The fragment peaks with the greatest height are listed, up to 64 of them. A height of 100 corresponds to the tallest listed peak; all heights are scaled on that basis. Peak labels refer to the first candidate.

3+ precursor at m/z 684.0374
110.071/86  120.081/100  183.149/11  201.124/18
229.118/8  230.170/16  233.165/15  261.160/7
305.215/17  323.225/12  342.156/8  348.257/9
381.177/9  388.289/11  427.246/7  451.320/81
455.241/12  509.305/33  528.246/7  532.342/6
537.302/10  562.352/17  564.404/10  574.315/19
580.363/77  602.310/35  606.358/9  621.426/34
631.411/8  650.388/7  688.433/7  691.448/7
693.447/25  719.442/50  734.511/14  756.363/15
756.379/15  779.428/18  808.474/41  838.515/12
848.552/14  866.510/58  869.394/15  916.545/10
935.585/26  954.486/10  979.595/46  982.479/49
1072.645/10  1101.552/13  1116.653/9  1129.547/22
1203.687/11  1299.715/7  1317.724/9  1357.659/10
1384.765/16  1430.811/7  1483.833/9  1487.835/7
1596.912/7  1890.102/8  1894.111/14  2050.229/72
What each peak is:
  110.071 Imm-H
  120.081 Imm-F
  201.124 LD-28 internal
  229.118 LD internal
  233.165 a2
  261.160 b2
  305.215 whole tag
  342.156 FGH internal
  381.177 PGPE internal
  427.246 a4
  451.320 y1
  455.241 b4
  528.246 PGPEF internal
  562.352 y2-18
  574.315 a5
  580.363 y2
  602.310 b5
  693.447 y3
  756.379 b7
  808.474 y4
  954.486 a9
  982.479 b9
  1101.552 a10
  1129.547 b10
  1357.659 b12
Suggested sequence: LFGHFPGPEFLDIEK(tmtpro) (confidence 0.99)
Modified residues: a TMTpro tag on K15
Calculated monoisotopic mass: 2049.0896 Da
Error: +0.4 ppm
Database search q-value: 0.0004
Taxon: Rattus norvegicus
Residues whose order the peaks leave open: L1-F2, G3-H4, P6-G7, P8-E9

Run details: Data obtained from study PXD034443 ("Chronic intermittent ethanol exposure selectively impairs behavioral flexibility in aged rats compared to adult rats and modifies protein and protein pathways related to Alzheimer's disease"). Sample origin: Rattus norvegicus. The sample: material: hippocampus; time: young adult (8 weeks old at start); tmt mix: ethanol gavage and water gavage rats; fraction: 5. The digesting enzyme was trypsin. Measurements were performed with Q Exactive HF as the instrument.